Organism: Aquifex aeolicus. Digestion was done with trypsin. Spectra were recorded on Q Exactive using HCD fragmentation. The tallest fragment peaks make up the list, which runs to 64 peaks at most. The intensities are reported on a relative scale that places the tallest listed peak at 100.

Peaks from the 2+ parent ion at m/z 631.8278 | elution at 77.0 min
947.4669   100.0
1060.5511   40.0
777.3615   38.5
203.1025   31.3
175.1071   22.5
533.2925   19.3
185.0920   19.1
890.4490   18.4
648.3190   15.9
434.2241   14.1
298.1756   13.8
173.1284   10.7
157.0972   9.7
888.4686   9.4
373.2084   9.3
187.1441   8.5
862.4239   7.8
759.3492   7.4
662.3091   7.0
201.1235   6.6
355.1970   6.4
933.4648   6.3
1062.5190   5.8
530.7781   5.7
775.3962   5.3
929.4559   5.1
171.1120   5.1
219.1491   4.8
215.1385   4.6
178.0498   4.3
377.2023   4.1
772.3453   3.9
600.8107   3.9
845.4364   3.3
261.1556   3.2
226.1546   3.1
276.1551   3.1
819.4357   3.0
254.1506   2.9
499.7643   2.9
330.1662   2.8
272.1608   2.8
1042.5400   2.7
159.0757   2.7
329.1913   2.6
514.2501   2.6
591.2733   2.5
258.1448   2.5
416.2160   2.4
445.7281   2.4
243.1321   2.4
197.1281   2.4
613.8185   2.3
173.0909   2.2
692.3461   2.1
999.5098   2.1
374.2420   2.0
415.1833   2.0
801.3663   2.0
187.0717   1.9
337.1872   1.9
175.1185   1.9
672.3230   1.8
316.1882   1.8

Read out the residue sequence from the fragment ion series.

Neutral mass 1261.641 Da (precursor m/z 631.8278, 2+).

y ladder, read from the C-terminal end, beginning with water plus a proton (19.018):
y2 276.1551: +257.1373 = a gap that could be E + K, or R + T
y3 377.2023: +101.0472 = T
y4 434.2241: +57.0218 = G
y5 533.2925: +99.0684 = V
y6 648.3190: +115.0265 = D
y7 777.3615: +129.0425 = E
y8 890.4490: +113.0875 = L/I
y9 947.4669: +57.0179 = G
y10 1060.5511: +113.0842 = L/I
Mass difference, last y ion to MH+: 202.10 = a gap that could be A + M, or T + T

b ladder (N-terminus first), start = proton (1.007):
b2 203.1025: +202.0952 = a gap that could be A + M, or T + T
b3 316.1882: +113.0857 = L/I
b4 373.2084: +57.0202 = G

Putting the steps together: <gap 202.0952>LGLEDVGT<gap 257.1373>. This is not a full sequence. L = Leu or Ile.

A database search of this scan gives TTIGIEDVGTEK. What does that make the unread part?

202.0952 Da is TT, whose residues add up to 202.095.
257.1373 Da is EK, whose residues add up to 257.138.
Its calculated mass is 1261.640 Da, and the precursor gives 1261.641.

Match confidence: firm
Ions assigned:
157.0972 → int. VG
159.0757 → int. GT
171.1120 → int. IG
175.1071 → a2
185.0920 → b2-18
187.1441 → int. TI-28
197.1281 → int. TI-18
203.1025 → b2
215.1385 → int. TI
243.1321 → int. IE
254.1506 → int. TIG-18
258.1448 → y2-18
272.1608 → int. TIG
276.1551 → y2
298.1756 → b3-18
316.1882 → b3
355.1970 → b4-18
373.2084 → b4
377.2023 → y3
415.1833 → int. GIED
416.2160 → y4-18
434.2241 → y4
445.7281 → y8(2+)
530.7781 → y10(2+)
533.2925 → y5
648.3190 → y6
759.3492 → y7-18
777.3615 → y7
890.4490 → y8
929.4559 → y9-18
947.4669 → y9
1042.5400 → y10-18
1060.5511 → y10